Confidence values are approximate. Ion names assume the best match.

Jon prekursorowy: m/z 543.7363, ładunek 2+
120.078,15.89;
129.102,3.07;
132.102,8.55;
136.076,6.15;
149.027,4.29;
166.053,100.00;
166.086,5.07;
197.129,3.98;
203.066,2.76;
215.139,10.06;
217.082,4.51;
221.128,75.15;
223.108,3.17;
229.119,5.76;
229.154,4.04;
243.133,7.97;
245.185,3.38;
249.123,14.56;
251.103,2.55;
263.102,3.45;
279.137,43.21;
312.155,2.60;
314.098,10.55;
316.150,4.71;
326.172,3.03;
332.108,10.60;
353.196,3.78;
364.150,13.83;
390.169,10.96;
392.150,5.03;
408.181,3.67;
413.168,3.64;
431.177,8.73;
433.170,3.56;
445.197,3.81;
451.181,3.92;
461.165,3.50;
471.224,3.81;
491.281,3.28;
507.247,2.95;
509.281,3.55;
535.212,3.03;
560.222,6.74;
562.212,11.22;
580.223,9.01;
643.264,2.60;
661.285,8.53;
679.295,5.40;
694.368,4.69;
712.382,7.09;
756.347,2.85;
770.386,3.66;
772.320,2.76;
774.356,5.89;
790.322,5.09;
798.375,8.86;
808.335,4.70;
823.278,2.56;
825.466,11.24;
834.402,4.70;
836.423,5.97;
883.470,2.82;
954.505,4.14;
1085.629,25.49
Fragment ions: y_1 at 166.053 | y_2 at 279.137 | y_3 at 408.181 | y_4 at 507.247 | b_2 at 249.123 | b_3 at 364.150 | b_4 at 451.181 | b_5 at 580.223 | b_6 at 679.295 | b_7 at 808.335 | y_2-CH4SO at 215.139 | y_3-H2O at 390.169 | y_7-CH4SO at 774.356 | b_4-H2O at 433.170 | b_5-H2O at 562.212 | b_6-H2O at 661.285 | b_7-H2O at 790.322 | a_2 at 221.128 | DS internal at 203.066 | SE internal at 217.082 | EV internal at 229.119 | EL internal at 243.133 | FD internal at 263.102 | DSE-H2O internal at 314.098 | SEV internal at 316.150 | DSE internal at 332.108 | DSEV internal at 431.177 | immonium F at 120.078
Likeliest peptide: TFDSEVELM(+15.99), 99%
Modifications: oxidation on M9
Chemical formula: C46H71N9O19S
Calculated monoisotopic mass: 1085.4587 Da
Precursor error: -0.6 ppm
Matched intensity: 69%
Bond coverage: 7 of 8
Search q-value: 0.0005
Source protein: Ornithine decarboxylase (ODC1, P11926)
Protein positions: 132-140
Species: Homo sapiens
Precursor neutral mass: 1085.458 Da

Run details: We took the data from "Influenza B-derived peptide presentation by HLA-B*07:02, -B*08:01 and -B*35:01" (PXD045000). The material is from Homo sapiens. The sample: strain: C1R.B*07:02; material: B-lymphoblastoid cells; genotype: transfected with HLA-B*07:02; treatment: uninfected; extract: HLA class I peptides immunopurified with W6/32 antibody; fraction: pool 2. No digest: the peptides were measured without adding a protease. Instrument used: Q Exactive.